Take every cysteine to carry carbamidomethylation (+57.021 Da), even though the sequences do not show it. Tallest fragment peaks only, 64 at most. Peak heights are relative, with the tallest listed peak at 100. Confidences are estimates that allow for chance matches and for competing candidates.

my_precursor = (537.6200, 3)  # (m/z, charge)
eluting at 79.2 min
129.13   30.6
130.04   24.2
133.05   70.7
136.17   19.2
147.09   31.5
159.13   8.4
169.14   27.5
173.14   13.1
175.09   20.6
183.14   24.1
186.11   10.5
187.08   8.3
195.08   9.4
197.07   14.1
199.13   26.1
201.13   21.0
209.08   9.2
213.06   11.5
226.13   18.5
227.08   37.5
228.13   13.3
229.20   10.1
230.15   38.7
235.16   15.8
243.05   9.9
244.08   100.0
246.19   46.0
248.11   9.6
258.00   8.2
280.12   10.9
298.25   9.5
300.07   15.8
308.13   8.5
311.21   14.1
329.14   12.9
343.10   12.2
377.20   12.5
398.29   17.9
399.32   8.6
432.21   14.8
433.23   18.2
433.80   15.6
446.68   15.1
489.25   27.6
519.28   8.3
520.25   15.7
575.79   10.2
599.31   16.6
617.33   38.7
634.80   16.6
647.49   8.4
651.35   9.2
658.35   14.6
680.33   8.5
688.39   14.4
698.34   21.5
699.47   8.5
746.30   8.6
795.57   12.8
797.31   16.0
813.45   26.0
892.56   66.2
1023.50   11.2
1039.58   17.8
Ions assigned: 147.09 (y1) | 246.19 (y2) | 658.35 (y6) | 795.57 (y7) | 398.29 (y7^2) | 892.56 (y8) | 446.68 (y8^2) | 1039.58 (y9) | 520.25 (y9^2) | 634.80 (y11^2) | 244.08 (b2) | 343.10 (b3) | 129.13 (y1-H2O) | 227.08 (b2-NH3)
Assignment: DQVTQFPHAVLEVK
Confidence in the match: confident, 99%
Mods: none
Formula: C73H115N19O22
Monoisotopic mass: 1609.8464 Da
Share of listed intensity explained: 35%
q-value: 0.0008
From protein: SPX domain-containing protein (AB1Y20_005746, A0AB34J0G9)
Residues: 419-432
Observed mass: 1609.838 Da
Order not shown by the fragments: D1-Q2, T4-Q5, A9-E12

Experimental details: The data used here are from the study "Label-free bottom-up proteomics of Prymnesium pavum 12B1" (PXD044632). The sample material stems from Prymnesium parvum. Recorded for this sample: strain: 12B1; material: lyophilized cell pellet; extract: tryptic peptides (urea/SDS lysate). The digestion used trypsin. MS instrument: Orbitrap Fusion | fragmentation: HCD. Low-resolution MS/MS; allow 0.5 m/z on fragment masses.